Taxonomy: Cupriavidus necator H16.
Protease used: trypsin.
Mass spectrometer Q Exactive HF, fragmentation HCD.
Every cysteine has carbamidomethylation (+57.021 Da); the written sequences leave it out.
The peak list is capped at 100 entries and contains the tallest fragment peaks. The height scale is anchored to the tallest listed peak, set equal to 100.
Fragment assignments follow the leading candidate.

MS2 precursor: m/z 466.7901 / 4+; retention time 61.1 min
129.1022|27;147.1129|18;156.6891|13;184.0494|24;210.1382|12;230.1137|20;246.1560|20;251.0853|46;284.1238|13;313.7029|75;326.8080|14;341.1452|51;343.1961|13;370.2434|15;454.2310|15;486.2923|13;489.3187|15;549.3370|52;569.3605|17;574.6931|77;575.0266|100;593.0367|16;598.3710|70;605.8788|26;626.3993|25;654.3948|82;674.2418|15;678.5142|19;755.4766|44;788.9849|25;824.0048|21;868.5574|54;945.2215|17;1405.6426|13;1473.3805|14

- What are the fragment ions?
  147.11 -> y_1, 486.29 -> y_4, 755.48 -> y_6, 868.56 -> y_7, 549.34 -> y_9++, 605.88 -> y_10++, 574.69 -> y_14+++, 598.37 -> y_15+++, 654.39 -> b_6, 129.10 -> y_1-H2O, 626.40 -> a_6, 343.20 -> internal LTQ, 575.03 -> y_14+++ isotope

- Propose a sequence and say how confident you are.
  1. AALRELLTQLLRPLEK: very strong, 99%

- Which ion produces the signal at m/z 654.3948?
  The peak at m/z 654.3948 is assigned to b_6, which represents the first 6 residues (AALREL), charge 1+.

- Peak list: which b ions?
  b6.

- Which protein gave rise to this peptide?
  Signal recognition particle receptor FtsY (ftsY, Q0KEQ7), residues 162 to 177.

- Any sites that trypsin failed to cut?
  The missed-cleavage count is 1, with no cut after R4.